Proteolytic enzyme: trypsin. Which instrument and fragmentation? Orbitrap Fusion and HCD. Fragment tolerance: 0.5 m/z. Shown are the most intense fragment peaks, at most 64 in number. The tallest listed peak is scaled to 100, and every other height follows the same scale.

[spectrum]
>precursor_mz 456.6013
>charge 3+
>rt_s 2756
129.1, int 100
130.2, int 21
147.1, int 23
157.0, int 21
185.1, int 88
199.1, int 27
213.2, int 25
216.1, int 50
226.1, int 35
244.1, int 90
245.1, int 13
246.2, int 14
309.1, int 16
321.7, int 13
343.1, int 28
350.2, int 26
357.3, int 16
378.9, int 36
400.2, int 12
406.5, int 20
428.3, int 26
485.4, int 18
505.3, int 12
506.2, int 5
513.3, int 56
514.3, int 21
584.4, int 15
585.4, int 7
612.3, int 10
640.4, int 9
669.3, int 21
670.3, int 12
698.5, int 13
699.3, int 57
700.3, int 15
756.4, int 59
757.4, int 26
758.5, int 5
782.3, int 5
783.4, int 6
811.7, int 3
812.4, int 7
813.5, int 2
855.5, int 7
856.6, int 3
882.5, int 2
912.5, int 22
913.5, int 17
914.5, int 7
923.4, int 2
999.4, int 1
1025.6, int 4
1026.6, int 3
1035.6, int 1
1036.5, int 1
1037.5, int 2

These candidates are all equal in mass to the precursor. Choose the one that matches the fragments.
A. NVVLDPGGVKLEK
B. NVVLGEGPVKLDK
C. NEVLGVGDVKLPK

C, sequence NEVLGVGDVKLPK. Matched b and y ions: 2 for A, 7 for B and 18 for C.

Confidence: 99%
Interpreted peaks:
mz,ion
129.1,y1-H2O
244.1,y2 or b2
756.4,y7
699.3,y6
513.3,b5 or y10++
216.1,a2
378.9,y7++
226.1,y2-H2O or b2-H2O
343.1,b3
350.2,y6++
757.4,y7 isotope
428.3,y8++ or a4
147.1,y1
912.5,y9
669.3,b7
485.4,y4
357.3,y3
700.3,y6 isotope
584.4,y5
670.3,b7 isotope
612.3,b6
585.4,y5 isotope
855.5,y8
1025.6,y10
1026.6,y10 isotope
856.6,y8 isotope